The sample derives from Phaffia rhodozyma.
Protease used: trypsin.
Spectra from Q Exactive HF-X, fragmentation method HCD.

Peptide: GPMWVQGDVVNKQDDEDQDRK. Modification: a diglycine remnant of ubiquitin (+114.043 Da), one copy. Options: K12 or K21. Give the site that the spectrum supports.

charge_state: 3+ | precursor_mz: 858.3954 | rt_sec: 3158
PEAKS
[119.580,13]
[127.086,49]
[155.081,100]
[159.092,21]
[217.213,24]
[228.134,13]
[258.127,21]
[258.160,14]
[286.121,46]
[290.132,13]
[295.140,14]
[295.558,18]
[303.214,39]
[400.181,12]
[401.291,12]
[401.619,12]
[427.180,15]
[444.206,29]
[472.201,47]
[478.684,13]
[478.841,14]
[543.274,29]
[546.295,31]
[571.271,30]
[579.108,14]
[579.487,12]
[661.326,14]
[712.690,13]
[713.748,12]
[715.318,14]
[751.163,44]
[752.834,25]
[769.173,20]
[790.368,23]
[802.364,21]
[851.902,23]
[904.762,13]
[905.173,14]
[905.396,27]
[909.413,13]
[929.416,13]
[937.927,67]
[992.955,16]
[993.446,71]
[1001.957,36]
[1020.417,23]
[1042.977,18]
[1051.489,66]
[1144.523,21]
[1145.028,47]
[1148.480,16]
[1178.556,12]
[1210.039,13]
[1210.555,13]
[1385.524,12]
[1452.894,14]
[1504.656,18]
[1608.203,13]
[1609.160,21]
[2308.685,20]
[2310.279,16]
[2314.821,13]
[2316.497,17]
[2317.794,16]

It is K12, and not K21, that fits y2 at 303.214, y4 at 546.295 and y7 at 905.396. site: K12 | peptide: GPMWVQGDVVNK[+114.0429]QDDEDQDRK.

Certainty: 0.99
Matched peaks: 127.086 [a2] | 155.081 [b2] | 159.092 [imm W] | 228.134 [internal VQ] | 258.127 [a3] | 286.121 [b3] | 303.214 [y2] | 400.181 [internal VQGD] | 444.206 [a4] | 472.201 [b4] | 543.274 [a5] | 546.295 [y4] | 571.271 [b5] | 661.326 [y5] | 752.834 [y11 2+] | 790.368 [y6] | 802.364 [y12 2+] | 851.902 [y13 2+] | 905.396 [y7] | 909.413 [y14 2+] | 929.416 [y15-NH3 2+] | 937.927 [y15 2+] | 992.955 [y16-H2O 2+] | 993.446 [y16-NH3 2+] | 1001.957 [y16 2+] | 1020.417 [y8] | 1042.977 [y17-NH3 2+] | 1051.489 [y17 2+] | 1144.523 [y18 2+] | 1145.028 [y18 2+ isotope] | 1148.480 [y9] | 1210.039 [y19 2+] | 1504.656 [y11]